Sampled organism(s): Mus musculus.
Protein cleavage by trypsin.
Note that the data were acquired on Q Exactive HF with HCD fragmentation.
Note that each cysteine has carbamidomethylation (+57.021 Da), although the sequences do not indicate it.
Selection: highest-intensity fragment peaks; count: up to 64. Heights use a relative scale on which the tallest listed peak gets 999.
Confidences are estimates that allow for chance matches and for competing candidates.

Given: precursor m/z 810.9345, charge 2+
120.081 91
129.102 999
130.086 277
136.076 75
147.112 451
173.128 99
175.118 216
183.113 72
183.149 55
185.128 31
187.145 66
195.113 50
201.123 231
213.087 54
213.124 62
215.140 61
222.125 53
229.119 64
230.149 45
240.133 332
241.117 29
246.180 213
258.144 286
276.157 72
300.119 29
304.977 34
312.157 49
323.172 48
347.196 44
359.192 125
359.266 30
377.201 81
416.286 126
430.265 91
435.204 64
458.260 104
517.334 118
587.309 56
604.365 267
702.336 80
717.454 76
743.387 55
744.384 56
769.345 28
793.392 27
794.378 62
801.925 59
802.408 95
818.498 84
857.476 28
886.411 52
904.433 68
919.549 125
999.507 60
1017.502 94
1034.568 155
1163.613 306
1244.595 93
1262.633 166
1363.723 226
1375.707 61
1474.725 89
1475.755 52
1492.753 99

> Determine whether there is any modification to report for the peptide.
No, nothing to report.

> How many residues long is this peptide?
Residues: 15.

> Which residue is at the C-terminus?
Lysine, written K.

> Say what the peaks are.
147.112: y1, 246.180: y2, 359.266: y3, 416.286: y4, 517.334: y5, 604.365: y6, 717.454: y7, 818.498: y8, 919.549: y9, 1034.568: y10, 1163.613: y11, 1363.723: y13, 1492.753: y14, 258.144: b2, 359.192: b3, 458.260: b4, 587.309: b5, 702.336: b6, 904.433: b8, 1017.502: b9, 1262.633: b12, 1375.707: b13, 129.102: y1-H2O, 130.086: y1-NH3, 1475.755: y14-NH3, 240.133: b2-H2O, 241.117: b2-NH3, 886.411: b8-H2O, 999.507: b9-H2O, 1244.595: b12-H2O, 230.149: a2, 430.265: a4, 801.925: parent-H2O^2, 173.128: int(TV-CO), 183.113: int(TV-H2O), 187.145: int(TI-CO), 201.123: int(TV), 215.140: int(TI), 229.119: int(VE)

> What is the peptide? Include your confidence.
* KETVEDTTISTGLVK (99%)